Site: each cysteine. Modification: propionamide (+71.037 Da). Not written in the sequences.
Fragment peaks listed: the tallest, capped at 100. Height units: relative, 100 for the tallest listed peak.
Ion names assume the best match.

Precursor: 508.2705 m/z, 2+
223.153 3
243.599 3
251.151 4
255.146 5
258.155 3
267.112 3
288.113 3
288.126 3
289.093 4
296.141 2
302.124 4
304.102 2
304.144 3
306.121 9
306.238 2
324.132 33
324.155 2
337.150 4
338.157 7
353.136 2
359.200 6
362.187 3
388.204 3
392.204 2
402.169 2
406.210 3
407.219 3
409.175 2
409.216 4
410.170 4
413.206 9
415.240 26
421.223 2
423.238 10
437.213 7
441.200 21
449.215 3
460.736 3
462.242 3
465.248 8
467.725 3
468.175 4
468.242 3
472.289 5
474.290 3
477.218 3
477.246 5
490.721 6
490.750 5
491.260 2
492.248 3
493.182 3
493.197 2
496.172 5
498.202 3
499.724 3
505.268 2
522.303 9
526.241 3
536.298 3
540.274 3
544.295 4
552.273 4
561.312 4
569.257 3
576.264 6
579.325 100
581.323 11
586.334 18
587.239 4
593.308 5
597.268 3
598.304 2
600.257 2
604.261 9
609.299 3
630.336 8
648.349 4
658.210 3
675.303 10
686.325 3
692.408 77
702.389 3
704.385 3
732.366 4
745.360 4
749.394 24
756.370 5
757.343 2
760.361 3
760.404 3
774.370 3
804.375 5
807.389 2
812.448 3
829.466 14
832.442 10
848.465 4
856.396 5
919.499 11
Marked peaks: y_3 +TFR at 423.238 | y_4 +V at 522.303 | y_5 +G at 579.325 | y_6 +L at 692.408 | y_7 +H at 829.466 | y_7(2+) at 415.240 | b_3 +GEH at 324.132 | b_4 +L at 437.213 | b_6 +GV at 593.308 | y_3-NH3 at 406.210 | y_4-NH3 at 505.268 | y_5-H2O at 561.312 | y_7-NH3 at 812.448 | b_3-H2O at 306.121 | a_3 at 296.141 | int HL-CO at 223.153 | int HL at 251.151 | int EH at 267.112
Putative peptide: GEHLGVTFR (confidence 0.99)
Modified residues: none; Theoretical neutral mass: 1014.5247 Da; Precursor mass error: +1.7 ppm; Backbone bonds with an ion: 5 of 8; Organism: Homo sapiens; Precursor neutral mass: 1014.526 Da; Cleavage: one end was not made by the enzyme

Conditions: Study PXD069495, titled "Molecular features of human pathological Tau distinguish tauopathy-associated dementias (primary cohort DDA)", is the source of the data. Sample: Homo sapiens. Cortex homogenised, sarkosyl-insoluble fraction isolated by ultracentrifugation, FASP trypsin digestion with acrylamide alkylation, C18 desalting; nanoElute C18 90 min gradient on timsTOF Pro in DDA-PASEF mode. Experimental condition: material: cerebral cortex; clinical group: chronic traumatic encephalopathy; extract: sarkosyl-insoluble fraction. The protein sample was treated with trypsin for digestion. Instrument of acquisition: timsTOF Pro.